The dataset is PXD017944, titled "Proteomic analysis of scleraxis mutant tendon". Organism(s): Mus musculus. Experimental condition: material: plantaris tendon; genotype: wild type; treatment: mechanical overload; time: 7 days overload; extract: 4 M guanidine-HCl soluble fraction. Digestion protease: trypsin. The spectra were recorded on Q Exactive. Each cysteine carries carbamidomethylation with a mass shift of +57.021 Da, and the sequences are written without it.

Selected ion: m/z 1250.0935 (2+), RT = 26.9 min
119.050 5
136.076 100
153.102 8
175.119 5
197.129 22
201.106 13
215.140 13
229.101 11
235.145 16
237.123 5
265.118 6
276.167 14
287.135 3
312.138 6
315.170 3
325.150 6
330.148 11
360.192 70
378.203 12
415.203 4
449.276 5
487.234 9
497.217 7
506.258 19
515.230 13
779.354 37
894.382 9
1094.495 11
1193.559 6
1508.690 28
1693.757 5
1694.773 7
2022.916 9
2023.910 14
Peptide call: ITYVPMTGGAPSMVTVDGTDTETR (secure, 99%)
Modifications: none; Theoretical neutral mass: 2498.1669 Da; Share of listed intensity explained: 89%; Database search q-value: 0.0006; Taxon: Mus musculus; Observed mass: 2498.172 Da; Stretches of unproven order: I1-T2, P5-T7, G8-A10, P11-M13, T15-V16, G18-D20, T21-E22
What each peak is: 175.119 is y1, 276.167 is y2, 506.258 is y4, 779.354 is y7, 894.382 is y8, 1094.495 is y10, 1193.559 is y11, 1508.690 is y14, 1693.757 is y17, 2022.916 is y20, 215.140 is b2, 378.203 is b3, 197.129 is b2-H2O, 360.192 is b3-H2O, 201.106 is internal PM-CO, 229.101 is internal PM, 237.123 is internal TY-CO, 265.118 is internal TY, 287.135 is internal TGGA, 312.138 is internal PMT-H2O, 330.148 is internal PMT, 415.203 is internal PSMV, 515.230 is internal PMTGGA, 136.076 is Y immonium, 1694.773 is y17 M+1, 2023.910 is y20 M+1